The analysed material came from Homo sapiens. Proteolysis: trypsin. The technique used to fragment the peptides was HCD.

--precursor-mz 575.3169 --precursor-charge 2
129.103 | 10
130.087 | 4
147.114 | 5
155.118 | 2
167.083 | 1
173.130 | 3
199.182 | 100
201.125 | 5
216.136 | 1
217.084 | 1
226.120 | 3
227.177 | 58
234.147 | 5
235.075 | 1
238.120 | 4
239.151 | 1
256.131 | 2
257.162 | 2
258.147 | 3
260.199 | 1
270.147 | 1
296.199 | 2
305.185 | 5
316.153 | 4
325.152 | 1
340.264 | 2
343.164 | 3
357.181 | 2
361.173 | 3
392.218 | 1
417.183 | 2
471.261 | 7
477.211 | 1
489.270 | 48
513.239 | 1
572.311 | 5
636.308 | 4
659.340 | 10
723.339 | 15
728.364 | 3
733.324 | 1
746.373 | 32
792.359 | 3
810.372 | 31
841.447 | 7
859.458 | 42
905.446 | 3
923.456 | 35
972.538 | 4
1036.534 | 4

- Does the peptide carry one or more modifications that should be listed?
  Yes. Reportable: oxidation on M6.

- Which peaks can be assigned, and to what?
  147.11 y1 | 234.15 y2 | 305.19 y3 | 392.22 y4 | 489.27 y5 | 636.31 y6 | 723.34 y7 | 810.37 y8 | 923.46 y9 | 1036.53 y10 | 227.18 b2 | 340.26 b3 | 129.10 y1-H2O | 130.09 y1-NH3 | 216.14 y2-H2O | 471.26 y5-H2O | 572.31 y6-CH4SO | 659.34 y7-CH4SO | 746.37 y8-CH4SO | 792.36 y8-H2O | 859.46 y9-CH4SO | 905.45 y9-H2O | 972.54 y10-CH4SO | 199.18 a2 | 173.13 LS-CO internal | 201.13 LS internal | 235.08 SM[Oxidation] internal | 238.12 PSA-H2O internal | 256.13 PSA internal | 343.16 PSAS internal

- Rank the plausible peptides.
  - ILLSSM[Oxidation]PSASK (very high, 99%)